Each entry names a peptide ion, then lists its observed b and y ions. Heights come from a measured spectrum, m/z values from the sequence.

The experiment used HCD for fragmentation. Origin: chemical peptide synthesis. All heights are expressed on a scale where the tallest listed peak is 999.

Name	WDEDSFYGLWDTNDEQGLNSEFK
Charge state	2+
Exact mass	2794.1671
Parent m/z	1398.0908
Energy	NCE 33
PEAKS
1051.505 999 (y9)
794.404 967 (y7)
624.299 887 (y5)
294.181 740 (y2)
1496.650 724 (y13)
1852.835 678 (y16)
1682.729 671 (y14)
510.256 608 (y4)
1381.623 585 (y12)
302.114 536 (b2)
147.113 425 (y1)
1795.813 415 (y15)
737.383 406 (y6)
922.463 345 (y8)
1280.575 325 (y11)
//

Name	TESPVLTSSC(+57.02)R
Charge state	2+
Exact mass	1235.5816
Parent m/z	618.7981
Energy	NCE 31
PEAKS
723.345 999 (y6)
610.261 907 (y5)
231.098 846 (b2)
919.467 779 (y8)
175.119 680 (y1)
1006.499 492 (y9)
460.237 381 (y8²⁺)
509.214 273 (y4)
822.414 264 (y7)
318.130 263 (b3)
503.753 104 (y9²⁺)
627.335 87 (b6)
514.251 71 (b5)
335.150 45 (y2)
422.182 39 (y3)
362.176 25 (y6²⁺)
902.447 16 (b9)
815.415 6 (b8)
//

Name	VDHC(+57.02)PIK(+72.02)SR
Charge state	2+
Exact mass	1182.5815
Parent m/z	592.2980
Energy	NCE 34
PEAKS
672.404 999 (y5)
352.162 225 (b3)
462.267 43 (y3)
175.119 38 (y1)
262.151 33 (y2)
575.351 26 (y4)
215.103 10 (b2)
336.706 8 (y5²⁺)
//